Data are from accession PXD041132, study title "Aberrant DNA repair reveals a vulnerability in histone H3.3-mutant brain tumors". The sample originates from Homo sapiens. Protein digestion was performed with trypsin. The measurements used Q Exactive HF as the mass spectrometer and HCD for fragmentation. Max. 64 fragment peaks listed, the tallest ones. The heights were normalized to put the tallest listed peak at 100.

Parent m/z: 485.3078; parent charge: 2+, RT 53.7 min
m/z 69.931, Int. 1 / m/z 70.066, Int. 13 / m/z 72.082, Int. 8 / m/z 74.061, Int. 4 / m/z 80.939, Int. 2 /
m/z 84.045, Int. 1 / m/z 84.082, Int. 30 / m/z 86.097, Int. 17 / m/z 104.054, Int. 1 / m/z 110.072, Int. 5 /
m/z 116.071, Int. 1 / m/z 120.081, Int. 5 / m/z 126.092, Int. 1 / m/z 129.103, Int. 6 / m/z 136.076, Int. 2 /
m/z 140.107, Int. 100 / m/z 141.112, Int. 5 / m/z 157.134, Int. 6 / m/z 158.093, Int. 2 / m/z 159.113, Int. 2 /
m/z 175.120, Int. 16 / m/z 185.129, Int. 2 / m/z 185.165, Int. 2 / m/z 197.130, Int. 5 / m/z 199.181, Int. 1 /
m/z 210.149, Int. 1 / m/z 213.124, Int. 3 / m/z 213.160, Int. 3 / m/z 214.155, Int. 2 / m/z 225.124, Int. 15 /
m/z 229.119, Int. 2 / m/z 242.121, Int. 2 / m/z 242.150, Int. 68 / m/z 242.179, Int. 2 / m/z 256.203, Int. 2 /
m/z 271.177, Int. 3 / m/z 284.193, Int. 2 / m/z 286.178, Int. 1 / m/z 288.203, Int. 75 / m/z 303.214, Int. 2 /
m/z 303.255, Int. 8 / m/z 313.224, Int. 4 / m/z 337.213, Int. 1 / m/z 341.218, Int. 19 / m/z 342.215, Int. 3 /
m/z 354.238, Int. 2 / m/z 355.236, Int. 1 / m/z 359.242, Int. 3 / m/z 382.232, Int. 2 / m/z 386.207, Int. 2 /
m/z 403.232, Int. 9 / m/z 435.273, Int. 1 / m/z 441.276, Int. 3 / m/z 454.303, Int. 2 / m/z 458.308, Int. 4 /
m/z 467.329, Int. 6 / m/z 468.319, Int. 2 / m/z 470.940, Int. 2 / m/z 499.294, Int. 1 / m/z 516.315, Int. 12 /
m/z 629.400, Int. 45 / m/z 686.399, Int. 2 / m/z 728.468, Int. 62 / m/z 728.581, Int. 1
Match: GK(+56.03)VLIDIR (0.90)
Modified residues: propionylation on K2 | Formula: C44H80N12O12 | Monoisotopic mass: 968.6019 Da | Error: -0.8 ppm | Bond coverage: 6 of 7 | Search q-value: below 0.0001 | From protein: Activated RNA polymerase II transcriptional coactivator p15 (SUB1, P53999) | Organism: Homo sapiens
Identified fragments:
175.120,y1 +R
288.203,y2 +I
403.232,y3 +D
516.315,y4 +I
629.400,y5 +L
728.468,y6 +V
242.150,b2 +GK(+56.03)
341.218,b3 +V
454.303,b4 +L
158.093,y1-NH3
271.177,y2-NH3
386.207,y3-NH3
499.294,y4-NH3
225.124,b2-NH3
214.155,a2
313.224,a3
185.165,internal VL-CO
213.160,internal VL
229.119,internal ID
72.082,imm. V
86.097,imm. L/I